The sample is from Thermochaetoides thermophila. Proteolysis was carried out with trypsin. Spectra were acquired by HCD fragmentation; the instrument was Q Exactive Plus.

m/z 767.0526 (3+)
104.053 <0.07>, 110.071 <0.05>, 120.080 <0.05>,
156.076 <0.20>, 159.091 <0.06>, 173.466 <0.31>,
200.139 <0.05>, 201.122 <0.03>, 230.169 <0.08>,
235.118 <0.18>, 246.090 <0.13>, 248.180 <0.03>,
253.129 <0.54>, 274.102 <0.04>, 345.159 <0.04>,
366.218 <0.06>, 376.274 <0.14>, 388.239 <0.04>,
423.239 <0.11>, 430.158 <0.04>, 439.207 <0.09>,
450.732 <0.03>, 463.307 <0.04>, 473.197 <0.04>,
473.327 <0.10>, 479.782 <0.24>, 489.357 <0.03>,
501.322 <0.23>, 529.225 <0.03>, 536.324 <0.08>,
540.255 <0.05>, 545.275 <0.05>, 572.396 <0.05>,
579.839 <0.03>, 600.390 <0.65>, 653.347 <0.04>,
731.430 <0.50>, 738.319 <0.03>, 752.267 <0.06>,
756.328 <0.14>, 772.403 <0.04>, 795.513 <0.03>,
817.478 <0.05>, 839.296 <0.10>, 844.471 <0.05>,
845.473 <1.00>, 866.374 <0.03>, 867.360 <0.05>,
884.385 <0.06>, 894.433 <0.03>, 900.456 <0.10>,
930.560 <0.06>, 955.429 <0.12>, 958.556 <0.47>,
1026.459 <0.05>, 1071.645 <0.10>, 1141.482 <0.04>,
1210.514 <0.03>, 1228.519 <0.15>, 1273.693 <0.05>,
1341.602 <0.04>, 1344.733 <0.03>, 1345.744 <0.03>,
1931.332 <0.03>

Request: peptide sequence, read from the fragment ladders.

The neutral mass calculated from the precursor m/z 767.0526 and charge 3+ is 2298.136 Da.

y fragments, read from the C-terminus, starting with one water and one proton (19.018):
y1 156.076: +137.058 = H
y2 253.129: +97.053 = P
y3 439.207: +186.078 = W
y4 540.255: +101.048 = T
y6 756.328: +216.073 = a gap (could be D + T, or E + S, in either order)
y7 884.385: +128.057 = Q
y8 955.429: +71.044 = A
y9 1026.459: +71.030 = A
y10 1141.482: +115.023 = D
y11 1228.519: +87.037 = S
y12 1341.602: +113.083 = L/I
The whole peptide (MH+) lies 957.54 above the last y ion, matching a stretch of undetermined residues

From a start of one proton (1.007), the b ions read from the N-terminal end:
b2 388.239: +387.232 = a gap (could be A + S, or G + T, after taking off the terminal +229.16, in either order)
b3 501.322: +113.083 = L/I
b4 600.390: +99.068 = V
b5 731.430: +131.040 = M
b6 845.473: +114.043 = N
b7 958.556: +113.083 = L/I
b8 1071.645: +113.089 = L/I
b10 1273.693: +202.048 = a gap (could be D + S, in either order)
b11 1344.733: +71.040 = A

Combined: <gap 387.232>LVMNLLSDAAQ<gap 216.073>TWPH. These steps give only the mass of each gap. L = Leu or Ile.

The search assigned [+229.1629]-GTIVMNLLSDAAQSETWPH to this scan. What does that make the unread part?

The gap of 387.232 is [+229.1629]-GT, calculated 387.232.
The gap of 216.073 is SE, calculated 216.075.
The peptide's calculated mass is 2298.152 Da.

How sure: confident
Interpreted peaks:
845.473	b6+
600.390	b4+
253.129	y2+
731.430	b5+
958.556	b7+
501.322	b3+
156.076	y1+
235.118	y2-H2O+
1228.519	y11+
756.328	y6+
246.090	MN internal
955.429	y8+
473.327	a3+
1071.645	b8+
439.207	y3+
230.169	cleaved tag
104.053	imm M
930.560	a7+
159.091	imm W
884.385	y7+
817.478	a6+
1026.459	y9+
867.360	y7-NH3+
540.255	y4+
110.071	imm H
572.396	a4+
1273.693	b10+
1141.482	y10+
274.102	SDA internal
1341.602	y12+
388.239	b2+
345.159	VMN internal
866.374	y7-H2O+
1345.744	b11+ isotope
1210.514	y11-H2O+
738.319	y6-H2O+
201.122	LS internal
1344.733	b11+